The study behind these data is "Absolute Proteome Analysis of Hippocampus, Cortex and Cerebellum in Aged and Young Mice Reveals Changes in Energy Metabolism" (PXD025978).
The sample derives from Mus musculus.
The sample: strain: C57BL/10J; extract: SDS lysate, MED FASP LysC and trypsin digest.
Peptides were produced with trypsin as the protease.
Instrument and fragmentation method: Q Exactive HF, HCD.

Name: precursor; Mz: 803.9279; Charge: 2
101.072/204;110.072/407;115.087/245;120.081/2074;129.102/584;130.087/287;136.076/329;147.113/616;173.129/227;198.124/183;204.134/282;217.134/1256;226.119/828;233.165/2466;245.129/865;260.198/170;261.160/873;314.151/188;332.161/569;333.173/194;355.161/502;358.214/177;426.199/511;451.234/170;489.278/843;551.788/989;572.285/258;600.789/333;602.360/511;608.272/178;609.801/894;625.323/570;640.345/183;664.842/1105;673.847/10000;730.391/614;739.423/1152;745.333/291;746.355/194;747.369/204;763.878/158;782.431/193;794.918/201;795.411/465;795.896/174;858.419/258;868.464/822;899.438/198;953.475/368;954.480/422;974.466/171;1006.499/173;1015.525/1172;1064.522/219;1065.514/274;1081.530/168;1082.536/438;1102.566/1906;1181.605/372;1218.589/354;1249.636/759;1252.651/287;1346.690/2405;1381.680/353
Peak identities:
ion	m/z
y_1 +K	147.113
y_2 +G	204.134
y_3 +E	333.173
y_4 +R	489.278
y_5 +I	602.360
y_6 +H	739.423
y_7 +E	868.464
y_8 +F	1015.525
y_9 +S	1102.566
y_9++	551.788
y_10 +F	1249.636
y_10++	625.323
y_11 +P	1346.690
y_11++	673.847
y_12++ +L	730.391
b_2 +FL	261.160
b_3 +P	358.214
y_1-H2O	129.102
y_1-NH3	130.087
y_11-H2O++	664.842
a_2	233.165
parent-H2O++	794.918
parent-NH3++	795.411
internal PF-CO	217.134
internal PF	245.129
internal PFS-H2O	314.151
internal PFS	332.161
internal PFSFE	608.272
internal PFSFEH	745.333
Imm-H	110.072
Imm-F	120.081
Possible peptides:
  FLPFSFEHIREGK: 99%
Calculated mass: 1605.8304 Da | Precursor error: +6.8 ppm | Cleavages seen: 12 of 12 | Protein match: V-type proton ATPase 116 kDa subunit a 1 (Atp6v0a1, Q9Z1G4) | Residues: 824-836 | Residues the ladder does not order: none